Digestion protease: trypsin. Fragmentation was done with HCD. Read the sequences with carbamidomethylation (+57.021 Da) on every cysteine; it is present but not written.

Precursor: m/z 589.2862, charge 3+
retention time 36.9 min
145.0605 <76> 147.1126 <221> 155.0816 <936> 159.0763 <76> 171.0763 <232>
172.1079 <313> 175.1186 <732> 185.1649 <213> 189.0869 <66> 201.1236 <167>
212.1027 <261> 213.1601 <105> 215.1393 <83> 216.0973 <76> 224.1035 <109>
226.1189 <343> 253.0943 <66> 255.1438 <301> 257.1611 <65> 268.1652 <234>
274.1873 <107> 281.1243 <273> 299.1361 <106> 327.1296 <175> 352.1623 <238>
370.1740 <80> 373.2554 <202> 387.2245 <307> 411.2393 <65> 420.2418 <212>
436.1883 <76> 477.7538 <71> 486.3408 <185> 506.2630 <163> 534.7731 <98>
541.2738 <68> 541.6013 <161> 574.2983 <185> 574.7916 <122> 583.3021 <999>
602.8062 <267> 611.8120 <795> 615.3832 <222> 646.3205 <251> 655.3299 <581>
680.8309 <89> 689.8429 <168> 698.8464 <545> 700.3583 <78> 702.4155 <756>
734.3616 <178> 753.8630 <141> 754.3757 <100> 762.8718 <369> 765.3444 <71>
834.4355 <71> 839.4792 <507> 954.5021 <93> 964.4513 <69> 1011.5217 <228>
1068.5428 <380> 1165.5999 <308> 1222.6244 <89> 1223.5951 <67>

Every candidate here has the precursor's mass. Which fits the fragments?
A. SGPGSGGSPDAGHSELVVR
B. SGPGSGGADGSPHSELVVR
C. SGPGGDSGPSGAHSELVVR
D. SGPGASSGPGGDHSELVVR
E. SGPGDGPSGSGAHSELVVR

The answer is D. Tally of matched b and y ions: 12 for A, 12 for B, 12 for C, 25 for D and 12 for E.

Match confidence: 99%
Fragment assignments: {"y(1)+": 175.12, "y(2)+": 274.19, "y(3)+": 373.26, "y(4)+": 486.34, "y(5)+": 615.38, "y(6)+": 702.42, "y(7)+": 839.48, "y(7)++": 420.24, "y(8)+": 954.50, "y(8)++": 477.75, "y(9)+": 1011.52, "y(9)++": 506.26, "y(10)+": 1068.54, "y(10)++": 534.77, "y(11)+": 1165.60, "y(11)++": 583.30, "y(12)+": 1222.62, "y(12)++": 611.81, "y(13)++": 655.33, "y(14)++": 698.85, "y(15)++": 734.36, "y(16)++": 762.87, "y(17)+++": 541.27, "b(2)+": 145.06, "b(4)+": 299.14, "b(5)+": 370.17, "y(2)-NH3+": 257.16, "y(7)-H2O++": 411.24, "y(11)-H2O++": 574.30, "y(11)-NH3++": 574.79, "y(12)-H2O++": 602.81, "y(13)-H2O++": 646.32, "y(14)-H2O++": 689.84, "y(16)-H2O++": 753.86, "b(3)-H2O+": 224.10, "b(4)-H2O+": 281.12, "b(5)-H2O+": 352.16, "internal GP": 155.08, "internal AS": 159.08, "internal LV-CO": 185.16, "internal GPG": 212.10, "internal LV": 213.16, "internal GAS": 216.10, "internal PGA": 226.12, "internal DH": 253.09, "internal PGGD": 327.13}